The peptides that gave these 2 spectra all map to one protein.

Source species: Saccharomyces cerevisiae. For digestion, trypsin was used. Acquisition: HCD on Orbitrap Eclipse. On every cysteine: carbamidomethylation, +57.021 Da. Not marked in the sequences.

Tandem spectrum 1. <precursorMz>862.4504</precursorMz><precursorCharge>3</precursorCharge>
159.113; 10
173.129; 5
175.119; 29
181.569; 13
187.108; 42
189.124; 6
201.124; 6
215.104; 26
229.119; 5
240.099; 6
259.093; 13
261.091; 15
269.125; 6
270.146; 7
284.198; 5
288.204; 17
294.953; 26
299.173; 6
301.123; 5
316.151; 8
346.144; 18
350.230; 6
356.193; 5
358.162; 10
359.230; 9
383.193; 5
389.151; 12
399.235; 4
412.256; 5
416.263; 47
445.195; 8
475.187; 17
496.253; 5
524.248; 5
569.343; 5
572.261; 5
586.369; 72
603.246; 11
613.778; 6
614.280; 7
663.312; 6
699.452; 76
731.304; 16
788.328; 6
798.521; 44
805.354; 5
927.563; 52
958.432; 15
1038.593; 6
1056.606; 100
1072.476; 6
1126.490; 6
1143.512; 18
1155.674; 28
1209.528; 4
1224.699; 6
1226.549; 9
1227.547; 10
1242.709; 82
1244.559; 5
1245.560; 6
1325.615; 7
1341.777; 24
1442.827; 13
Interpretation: DVMEQQGK(ac)NATVSVEEVLK(ac)QLR [90%]
Fragment ions: 173.129 is TV-CO internal; 175.119 is y1; 187.108 is a2; 201.124 is TV internal; 215.104 is b2; 229.119 is VE internal; 259.093 is EE internal; 261.091 is ME internal; 284.198 is LK(ac) internal; 288.204 is y2; 299.173 is K(ac)Q internal; 316.151 is SVE internal; 346.144 is b3; 350.230 is y5^2; 356.193 is QGK(ac) internal; 358.162 is VEE internal; 389.151 is MEQ internal; 399.235 is y3-NH3; 412.256 is LK(ac)Q internal; 416.263 is y3; 445.195 is SVEE internal; 475.187 is b4; 569.343 is y4-NH3; 572.261 is b10^2; 586.369 is y4; 603.246 is b5; 613.778 is b11-H2O^2; 614.280 is b11-H2O^2+i; 663.312 is b12-H2O^2; 699.452 is y5; 731.304 is b6; 788.328 is b7; 798.521 is y6; 927.563 is y7; 958.432 is b8; 1038.593 is y8-H2O; 1056.606 is y8; 1072.476 is b9; 1126.490 is b10-NH3; 1143.512 is b10; 1155.674 is y9; 1224.699 is y10-H2O; 1226.549 is b11-H2O; 1227.547 is b11-H2O+i; 1242.709 is y10; 1244.559 is b11; 1245.560 is b11+i; 1325.615 is b12-H2O; 1341.777 is y11; 1442.827 is y12

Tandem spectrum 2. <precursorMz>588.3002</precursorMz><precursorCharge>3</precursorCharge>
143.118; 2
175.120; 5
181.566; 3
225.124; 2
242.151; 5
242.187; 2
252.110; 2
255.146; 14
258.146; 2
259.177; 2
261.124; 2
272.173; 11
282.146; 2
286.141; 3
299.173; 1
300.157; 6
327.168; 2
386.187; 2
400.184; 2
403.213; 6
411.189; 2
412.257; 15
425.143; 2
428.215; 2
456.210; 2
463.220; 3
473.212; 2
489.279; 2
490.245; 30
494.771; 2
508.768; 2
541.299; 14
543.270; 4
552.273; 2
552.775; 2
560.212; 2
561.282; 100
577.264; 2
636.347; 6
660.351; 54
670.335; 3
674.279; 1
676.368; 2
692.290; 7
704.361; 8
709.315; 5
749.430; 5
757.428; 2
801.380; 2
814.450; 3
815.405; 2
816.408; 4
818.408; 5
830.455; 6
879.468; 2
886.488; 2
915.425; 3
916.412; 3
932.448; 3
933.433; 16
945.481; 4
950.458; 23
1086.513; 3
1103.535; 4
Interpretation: LQK(ac)EYNDK(ac)VASMPR [90%]
Fragment ions: 143.118 is imm. K(ac); 175.120 is y1; 225.124 is b2-NH3; 242.151 is b2; 255.146 is y2-NH3; 258.146 is VAS internal; 272.173 is y2; 282.146 is K(ac)E-H2O internal; 286.141 is DK(ac) internal; 299.173 is QK(ac) internal; 300.157 is K(ac)E internal; 386.187 is y3-NH3; 400.184 is NDK(ac) internal; 403.213 is y3; 412.257 is b3; 428.215 is QK(ac)E internal; 463.220 is K(ac)EY internal; 490.245 is y4; 541.299 is b4; 543.270 is y5-H2O; 552.273 is b8^2; 552.775 is b8^2+i; 561.282 is y5; 577.264 is K(ac)EYN internal; 660.351 is y6; 676.368 is a5; 704.361 is b5; 801.380 is b6-NH3; 818.408 is b6; 830.455 is y7; 915.425 is b7-H2O; 916.412 is b7-NH3; 933.433 is b7; 945.481 is y8; 1086.513 is b8-NH3; 1103.535 is b8

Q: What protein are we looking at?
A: Threonine--tRNA ligase, cytoplasmic (THS1, P04801).

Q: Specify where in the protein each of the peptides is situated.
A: LQKEYNDKVASMPR (59-72), DVMEQQGKNATVSVEEVLKQLR (700-721).

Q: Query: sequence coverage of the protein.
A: Coverage: 36 of 734 residues, 5%.